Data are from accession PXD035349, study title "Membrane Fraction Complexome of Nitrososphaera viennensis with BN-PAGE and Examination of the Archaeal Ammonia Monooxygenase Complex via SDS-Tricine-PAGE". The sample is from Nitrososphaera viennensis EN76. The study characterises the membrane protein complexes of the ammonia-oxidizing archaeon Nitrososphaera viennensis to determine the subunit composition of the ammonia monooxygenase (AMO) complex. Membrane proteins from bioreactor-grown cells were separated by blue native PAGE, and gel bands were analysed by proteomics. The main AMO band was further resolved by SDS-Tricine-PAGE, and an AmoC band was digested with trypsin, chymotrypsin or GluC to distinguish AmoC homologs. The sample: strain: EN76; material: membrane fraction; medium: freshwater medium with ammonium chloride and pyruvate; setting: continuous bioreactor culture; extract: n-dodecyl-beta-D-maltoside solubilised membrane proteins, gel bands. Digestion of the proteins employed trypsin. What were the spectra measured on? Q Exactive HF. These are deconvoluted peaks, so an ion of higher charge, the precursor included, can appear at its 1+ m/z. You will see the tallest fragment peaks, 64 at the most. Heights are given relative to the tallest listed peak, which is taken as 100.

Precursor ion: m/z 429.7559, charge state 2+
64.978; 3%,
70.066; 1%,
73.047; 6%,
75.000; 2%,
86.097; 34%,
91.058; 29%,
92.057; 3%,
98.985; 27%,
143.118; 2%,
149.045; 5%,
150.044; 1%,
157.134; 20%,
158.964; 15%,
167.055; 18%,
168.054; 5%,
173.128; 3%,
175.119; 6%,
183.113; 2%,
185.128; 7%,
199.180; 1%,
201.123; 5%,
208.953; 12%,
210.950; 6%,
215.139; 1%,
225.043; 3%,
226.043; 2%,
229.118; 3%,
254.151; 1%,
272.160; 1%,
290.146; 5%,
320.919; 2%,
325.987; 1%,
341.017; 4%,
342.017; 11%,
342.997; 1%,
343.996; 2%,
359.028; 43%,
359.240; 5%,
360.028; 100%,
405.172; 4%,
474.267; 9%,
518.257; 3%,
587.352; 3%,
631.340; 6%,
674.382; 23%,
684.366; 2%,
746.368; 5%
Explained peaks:
* 86.097 = immonium L/I
* 674.382 = y6
* 157.134 = a2
* 474.267 = y4
* 185.128 = b2
* 175.119 = y1
* 359.240 = y3
* 587.352 = y5
* 272.160 = b3
* 254.151 = b3-H2O
Putative peptide: ALSIDALR (0.99)
Modifications: none | Elemental formula: C37H67N11O12 | Theoretical neutral mass: 857.4971 Da | Error: +0.2 ppm | Matched intensity: 24% | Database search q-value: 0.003 | Protein's organism: Nitrososphaera viennensis | Termini: one end was not made by the enzyme